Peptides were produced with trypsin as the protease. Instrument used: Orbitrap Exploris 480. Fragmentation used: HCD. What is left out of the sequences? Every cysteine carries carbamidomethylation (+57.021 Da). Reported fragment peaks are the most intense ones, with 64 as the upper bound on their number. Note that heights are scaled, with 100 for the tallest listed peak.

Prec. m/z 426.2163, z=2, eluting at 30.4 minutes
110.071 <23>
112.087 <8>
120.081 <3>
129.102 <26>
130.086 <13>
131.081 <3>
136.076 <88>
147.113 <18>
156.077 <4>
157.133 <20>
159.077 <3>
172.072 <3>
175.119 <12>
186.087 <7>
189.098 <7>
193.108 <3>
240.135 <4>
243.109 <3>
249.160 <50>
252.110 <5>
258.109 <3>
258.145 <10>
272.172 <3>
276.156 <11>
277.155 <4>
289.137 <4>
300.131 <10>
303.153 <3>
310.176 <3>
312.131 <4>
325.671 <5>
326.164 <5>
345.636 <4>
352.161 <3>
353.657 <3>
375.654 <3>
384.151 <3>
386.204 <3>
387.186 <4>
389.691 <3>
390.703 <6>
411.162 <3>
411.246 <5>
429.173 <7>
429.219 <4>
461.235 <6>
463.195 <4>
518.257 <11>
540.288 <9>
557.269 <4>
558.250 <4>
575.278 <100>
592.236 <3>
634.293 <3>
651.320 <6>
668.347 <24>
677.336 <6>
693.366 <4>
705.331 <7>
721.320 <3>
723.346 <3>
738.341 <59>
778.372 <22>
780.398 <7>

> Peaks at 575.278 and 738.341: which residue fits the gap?
The difference is 163.063, which corresponds to tyrosine (Y), residue mass 163.063.

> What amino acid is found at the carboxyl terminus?
Lysine [K].

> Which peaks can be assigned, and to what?
147.11 [y1+ +K]; 276.16 [y2+ +E]; 461.24 [y4+ +GQ]; 518.26 [y5+ +G]; 575.28 [y6+ +G]; 738.34 [y7+ +Y]; 277.16 [b2+ +IY]; 129.10 [y1-H2O+]; 130.09 [y1-NH3+]; 258.15 [y2-H2O+]; 386.20 [y3-H2O+]; 387.19 [y3-NH3+]; 557.27 [y6-H2O+]; 558.25 [y6-NH3+]; 721.32 [y7-NH3+]; 249.16 [a2+]; 172.07 [internal-GGG]; 186.09 [internal-GQ]; 243.11 [internal-GGQ]; 258.11 [internal-QE]; 300.13 [internal-GGGQ]; 136.08 [immonium Y]

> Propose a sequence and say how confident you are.
IYGGGQEK
Match confidence: near certain, 99%

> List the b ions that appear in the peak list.
b2.

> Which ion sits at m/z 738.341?
m/z 738.341 = y7+; the last 7 residues (YGGGQEK), charge 1+.

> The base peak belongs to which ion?
At m/z 575.278 the ion is y6+, which denotes the last 6 residues (GGGQEK), charge 1+.